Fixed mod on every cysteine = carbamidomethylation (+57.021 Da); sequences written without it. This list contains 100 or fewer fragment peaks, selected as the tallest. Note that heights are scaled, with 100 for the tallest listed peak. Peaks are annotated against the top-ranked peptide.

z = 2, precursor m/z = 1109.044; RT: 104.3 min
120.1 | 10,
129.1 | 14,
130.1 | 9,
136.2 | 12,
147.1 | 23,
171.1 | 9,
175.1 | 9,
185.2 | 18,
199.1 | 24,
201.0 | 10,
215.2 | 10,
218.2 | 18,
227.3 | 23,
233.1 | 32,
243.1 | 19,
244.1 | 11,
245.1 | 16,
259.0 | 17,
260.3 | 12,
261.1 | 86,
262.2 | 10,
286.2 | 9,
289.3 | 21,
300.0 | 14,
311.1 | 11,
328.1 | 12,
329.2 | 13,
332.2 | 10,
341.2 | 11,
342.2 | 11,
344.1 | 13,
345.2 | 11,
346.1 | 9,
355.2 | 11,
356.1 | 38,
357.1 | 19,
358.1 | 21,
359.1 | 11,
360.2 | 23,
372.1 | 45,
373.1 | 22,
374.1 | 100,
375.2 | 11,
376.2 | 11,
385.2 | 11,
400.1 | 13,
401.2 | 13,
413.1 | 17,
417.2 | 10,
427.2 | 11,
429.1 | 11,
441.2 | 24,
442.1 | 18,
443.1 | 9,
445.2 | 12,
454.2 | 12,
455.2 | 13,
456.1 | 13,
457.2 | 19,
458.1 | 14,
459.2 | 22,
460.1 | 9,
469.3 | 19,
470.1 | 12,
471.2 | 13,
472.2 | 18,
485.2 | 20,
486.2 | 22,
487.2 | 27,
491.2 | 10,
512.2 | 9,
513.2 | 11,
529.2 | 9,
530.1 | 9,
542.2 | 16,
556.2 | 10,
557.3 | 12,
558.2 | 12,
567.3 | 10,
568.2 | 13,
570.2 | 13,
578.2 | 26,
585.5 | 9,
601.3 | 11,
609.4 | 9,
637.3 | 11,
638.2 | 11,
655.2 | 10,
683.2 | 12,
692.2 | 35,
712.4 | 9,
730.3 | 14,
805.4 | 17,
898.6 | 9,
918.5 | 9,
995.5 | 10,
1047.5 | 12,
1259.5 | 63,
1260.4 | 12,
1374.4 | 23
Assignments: y1 +K at 147.1; y2 +A at 218.2; y3 +A at 289.3; y4 +A at 360.2; y5 +M at 491.2; y6 +S at 578.2; y7 +N at 692.2; y8 +L at 805.4; y9 +L at 918.5; y10 +E at 1047.5; y12 +PN(+0.98) at 1259.5; y13 +D at 1374.4; b2 +EM at 261.1; b3 +L at 374.1; b4 +I at 487.2; b7 +ADG at 730.3; y2-17 at 201.0; b2-18 at 243.1; b3-18 at 356.1; b4-18 at 469.3; b6-18 at 655.2; b7-18 at 712.4; a2 at 233.1; a4 at 459.2; b3 isotope at 375.2; y12 isotope at 1260.4
Top candidate: EMLIADGIDPN(+0.98)ELLNSMAAAK
Confidence in the match: very strong, 98%
Modifications: deamidation on N11 | Molecular formula: C94H157N23O34S2 | Calculated monoisotopic mass: 2216.0705 Da | Cleavages seen: 16 of 20 | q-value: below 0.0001 | Observed mass: 2216.073 Da | Order not shown by the fragments: E1-M2, A5-G7, P10-N11

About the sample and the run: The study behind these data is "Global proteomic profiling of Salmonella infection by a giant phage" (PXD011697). Sample origin: Salmonella phage SPN3US. Experimental condition: material: cells; medium: M9CA medium with glucose. The digestion used trypsin. The instrument was Orbitrap Fusion Lumos. Low-resolution MS/MS; allow 0.5 m/z on fragment masses.